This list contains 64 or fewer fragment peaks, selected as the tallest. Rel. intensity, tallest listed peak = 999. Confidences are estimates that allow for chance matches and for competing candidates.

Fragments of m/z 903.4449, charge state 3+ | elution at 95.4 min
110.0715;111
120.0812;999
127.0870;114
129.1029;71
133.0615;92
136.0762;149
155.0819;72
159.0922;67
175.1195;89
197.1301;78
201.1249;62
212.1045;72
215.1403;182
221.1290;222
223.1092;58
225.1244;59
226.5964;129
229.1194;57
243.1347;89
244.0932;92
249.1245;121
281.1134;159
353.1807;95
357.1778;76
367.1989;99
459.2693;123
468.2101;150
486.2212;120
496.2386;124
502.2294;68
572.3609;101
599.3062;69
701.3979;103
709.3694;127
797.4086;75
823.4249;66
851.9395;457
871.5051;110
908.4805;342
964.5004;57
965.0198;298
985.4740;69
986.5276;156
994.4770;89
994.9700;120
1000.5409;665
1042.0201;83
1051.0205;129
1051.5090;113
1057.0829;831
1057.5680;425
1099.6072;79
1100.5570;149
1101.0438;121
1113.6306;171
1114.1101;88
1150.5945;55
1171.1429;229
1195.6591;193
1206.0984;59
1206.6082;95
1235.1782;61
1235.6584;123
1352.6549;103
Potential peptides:
1. GPFEN(deam)LLQHLSDPWHNTIVQTFN (less likely)
2. GPFENLLQ(deam)HLSDPWHNTIVQTFN (less likely)
Positional isomers that this scan does not fully resolve.
Observed mass: 2707.313 Da
Fragment ions for the first candidate: 110.07 Imm-H, 120.08 Imm-F, 127.09 a2, 133.06 y1, 155.08 b2, 159.09 Imm-W, 985.47 b17-H2O++, 994.48 b17++, 994.97 b17++ isotope, 1042.02 b18-H2O++, 1051.02 b18++, 1100.56 b19++, 1150.59 b10, 1206.10 b21-H2O++, 1206.61 b21-NH3++, 1352.65 b12

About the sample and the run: Organism: Arabidopsis thaliana. Experimental condition: strain: Col-0; genotype: wild type; treatment: 15N metabolic labelling. Enzymatic digestion was performed using trypsin. MS instrument: Orbitrap Exploris 240 | fragmentation: HCD.